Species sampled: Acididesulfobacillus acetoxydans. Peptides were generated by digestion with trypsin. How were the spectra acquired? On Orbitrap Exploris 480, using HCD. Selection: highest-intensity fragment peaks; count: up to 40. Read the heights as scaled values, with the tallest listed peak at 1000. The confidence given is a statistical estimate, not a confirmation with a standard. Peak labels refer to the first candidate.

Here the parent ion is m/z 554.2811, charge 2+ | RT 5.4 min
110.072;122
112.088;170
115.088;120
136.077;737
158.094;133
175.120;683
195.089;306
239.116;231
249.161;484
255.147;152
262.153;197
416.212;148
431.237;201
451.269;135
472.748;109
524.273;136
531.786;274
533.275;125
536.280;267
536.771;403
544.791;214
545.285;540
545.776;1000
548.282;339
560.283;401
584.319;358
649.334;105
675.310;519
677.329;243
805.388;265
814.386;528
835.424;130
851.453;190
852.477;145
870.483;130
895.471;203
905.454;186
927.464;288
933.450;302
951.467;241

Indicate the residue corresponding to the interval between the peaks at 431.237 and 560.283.
The gap equals 129.046 and corresponds to glutamate (E), which has a residue mass of 129.043.

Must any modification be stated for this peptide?
None to report.

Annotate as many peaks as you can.
y1 +R (175.12), y3 +QQ (431.24), y4 +E (560.28), y5 +D (675.31), y6 2+ +R (416.21), y7 2+ +L (472.75), b4 (548.28), b5 +E (677.33), b6 +Q (805.39), b7 +Q (933.45), y1-NH3 (158.09), y6-NH3 (814.39), y7-NH3 (927.46), a2 (249.16), a5 (649.33), a7 (905.45), precursor-H2O 2+ (545.29), precursor-NH3 2+ (545.78), immonium R-NH3 (112.09), immonium Y (136.08)

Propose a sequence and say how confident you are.
  YLRDEQQR 99%

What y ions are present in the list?
y1, y3, y4, y5, y6 and y7.

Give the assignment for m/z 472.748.
Ion y7 2+ is the peak at m/z 472.748: the last 7 residues (LRDEQQR), charge 2+.

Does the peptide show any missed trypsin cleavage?
1, namely after R3.

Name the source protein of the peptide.
histidine kinase (DEACI_0998, A0A8S0Y274), residues 625 to 632.